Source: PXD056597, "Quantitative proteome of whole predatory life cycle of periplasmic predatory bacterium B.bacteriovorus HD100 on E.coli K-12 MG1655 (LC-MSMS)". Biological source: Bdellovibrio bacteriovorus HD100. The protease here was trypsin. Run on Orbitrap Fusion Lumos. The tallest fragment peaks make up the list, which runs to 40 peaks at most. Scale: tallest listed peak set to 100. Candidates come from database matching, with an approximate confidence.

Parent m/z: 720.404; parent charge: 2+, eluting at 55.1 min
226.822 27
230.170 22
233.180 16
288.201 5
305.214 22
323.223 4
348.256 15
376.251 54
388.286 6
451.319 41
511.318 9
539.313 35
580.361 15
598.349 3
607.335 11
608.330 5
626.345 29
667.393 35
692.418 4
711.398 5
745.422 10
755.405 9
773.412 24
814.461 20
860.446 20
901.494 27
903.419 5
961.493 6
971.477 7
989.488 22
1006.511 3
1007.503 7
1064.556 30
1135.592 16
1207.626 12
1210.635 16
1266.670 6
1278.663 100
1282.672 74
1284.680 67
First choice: [TMTpro]-AYSFSEK[TMTpro], 0.99
PTMs: a TMTpro tag on the N-terminus and a TMTpro tag on K7; Calculated mass: 1438.7953 Da; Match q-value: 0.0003; From protein: GTP pyrophosphokinase (Bd1570, Q6MMQ6); Position in protein: 40-46; Taxon: Bdellovibrio bacteriovorus; Measured neutral mass: 1438.793 Da; Order taken from the database: none
Peak labels: 451.319 (y1 +K[TMTpro]), 580.361 (y2 +E), 667.393 (y3 +S), 814.461 (y4 +F), 901.494 (y5 +S), 1064.556 (y6 +Y), 376.251 (b1 +[TMTpro]-A), 539.313 (b2 +Y), 626.345 (b3 +S), 773.412 (b4 +F), 860.446 (b5 +S), 989.488 (b6 +E), 608.330 (b3-H2O), 755.405 (b4-H2O), 971.477 (b6-H2O), 348.256 (a1), 511.318 (a2), 598.349 (a3), 745.422 (a4), 961.493 (a6), 711.398 (prec-H2O^2+), 305.214 (cleaved tag)